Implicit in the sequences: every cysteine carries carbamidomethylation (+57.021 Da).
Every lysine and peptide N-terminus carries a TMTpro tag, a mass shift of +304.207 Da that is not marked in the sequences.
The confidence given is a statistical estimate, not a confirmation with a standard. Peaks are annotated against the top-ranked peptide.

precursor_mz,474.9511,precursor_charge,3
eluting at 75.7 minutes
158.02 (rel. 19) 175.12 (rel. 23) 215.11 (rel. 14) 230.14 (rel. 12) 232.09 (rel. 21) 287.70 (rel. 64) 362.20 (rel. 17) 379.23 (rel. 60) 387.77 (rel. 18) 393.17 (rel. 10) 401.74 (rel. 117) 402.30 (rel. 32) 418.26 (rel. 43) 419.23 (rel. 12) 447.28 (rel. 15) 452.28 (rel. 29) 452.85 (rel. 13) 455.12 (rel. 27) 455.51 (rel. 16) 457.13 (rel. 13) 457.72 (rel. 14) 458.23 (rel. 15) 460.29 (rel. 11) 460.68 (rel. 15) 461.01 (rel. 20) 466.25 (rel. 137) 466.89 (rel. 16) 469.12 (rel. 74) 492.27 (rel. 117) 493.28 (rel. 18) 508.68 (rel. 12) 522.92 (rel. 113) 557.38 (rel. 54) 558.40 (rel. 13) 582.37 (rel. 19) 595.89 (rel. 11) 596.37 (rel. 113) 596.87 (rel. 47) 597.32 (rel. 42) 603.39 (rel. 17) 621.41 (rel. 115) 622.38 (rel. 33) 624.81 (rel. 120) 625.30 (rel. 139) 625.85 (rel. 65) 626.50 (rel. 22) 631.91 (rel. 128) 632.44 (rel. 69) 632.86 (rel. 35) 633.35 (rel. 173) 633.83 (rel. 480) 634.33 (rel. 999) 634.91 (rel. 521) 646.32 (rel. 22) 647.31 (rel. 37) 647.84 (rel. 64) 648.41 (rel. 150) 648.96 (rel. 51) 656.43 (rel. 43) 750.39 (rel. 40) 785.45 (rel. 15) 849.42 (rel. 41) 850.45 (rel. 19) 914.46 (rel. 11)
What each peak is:
y1	175.12
y2	232.09
y3	379.23
y4	492.27
y5	621.41
y6	750.39
y7	849.42
b1	418.26
b2^2+	287.70
b4^2+	401.74
b5^2+	466.25
b6^2+	522.92
b7^2+	596.37
b8^2+	625.30
b2-17	557.38
b3-17	656.43
prec-18^3+	469.12
b1 13C	419.23
y4 13C	493.28
b2-17 13C	558.40
y5 13C	622.38
y7 13C	850.45
Candidate: IRVEELFGR
Reliability: very high, 99%
Next best: nothing close
Mods: only the fixed ones
Calculated mass: 1421.8315 Da
Error: -0.0 ppm
Share of listed intensity explained: 29%
Backbone bonds with an ion: 8 of 8
Precursor neutral mass: 1421.831 Da
Stretches of unproven order: none

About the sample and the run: Organism(s): Streptomyces formicae. Conditions of this sample: material: whole-cell biomass; medium: SFM agar; time: 5 days growth. Digestion: trypsin. Setup: Orbitrap Eclipse, CID. Expect fragment mass errors of up to 0.5 m/z.